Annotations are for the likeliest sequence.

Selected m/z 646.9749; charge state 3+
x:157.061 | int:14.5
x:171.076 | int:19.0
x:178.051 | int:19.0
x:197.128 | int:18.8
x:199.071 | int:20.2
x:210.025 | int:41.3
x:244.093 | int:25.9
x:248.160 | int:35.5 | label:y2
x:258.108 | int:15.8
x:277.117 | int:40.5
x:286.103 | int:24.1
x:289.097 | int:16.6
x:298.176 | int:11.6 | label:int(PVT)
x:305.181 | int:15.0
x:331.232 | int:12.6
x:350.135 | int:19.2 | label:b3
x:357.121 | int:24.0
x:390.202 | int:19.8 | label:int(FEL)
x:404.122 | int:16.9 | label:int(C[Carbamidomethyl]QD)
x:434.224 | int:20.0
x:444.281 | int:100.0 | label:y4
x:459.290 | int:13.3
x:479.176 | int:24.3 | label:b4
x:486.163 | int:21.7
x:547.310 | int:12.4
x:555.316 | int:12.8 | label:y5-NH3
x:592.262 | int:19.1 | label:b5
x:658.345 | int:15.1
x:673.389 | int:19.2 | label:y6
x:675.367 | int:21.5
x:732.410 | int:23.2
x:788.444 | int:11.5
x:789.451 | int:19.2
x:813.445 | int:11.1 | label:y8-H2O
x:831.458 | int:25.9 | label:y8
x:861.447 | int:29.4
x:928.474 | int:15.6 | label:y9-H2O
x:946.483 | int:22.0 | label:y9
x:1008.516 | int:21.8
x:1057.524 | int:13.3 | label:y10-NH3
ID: SDFELLC[Carbamidomethyl]QDGTTQPVTK
Estimated probability: 0.99
PTMs: carbamidomethylation on C7 | Calculated monoisotopic mass: 1937.9041 Da | Precursor error: -0.6 ppm | Explained intensity: 41% | Backbone bonds with an ion: 8 of 16 | Neutral mass: 1937.903 Da | Cleavage: one end was not made by the enzyme | Order not fixed by the main ion series: S1-F3, L6-Q8, G10-T11, T12-Q13, P14-V15, T16-K17

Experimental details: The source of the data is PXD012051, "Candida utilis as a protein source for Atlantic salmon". Organism(s): Salmo salar. The sample: material: blood plasma. Proteins were cut into peptides with trypsin. Acquisition was done on Q Exactive.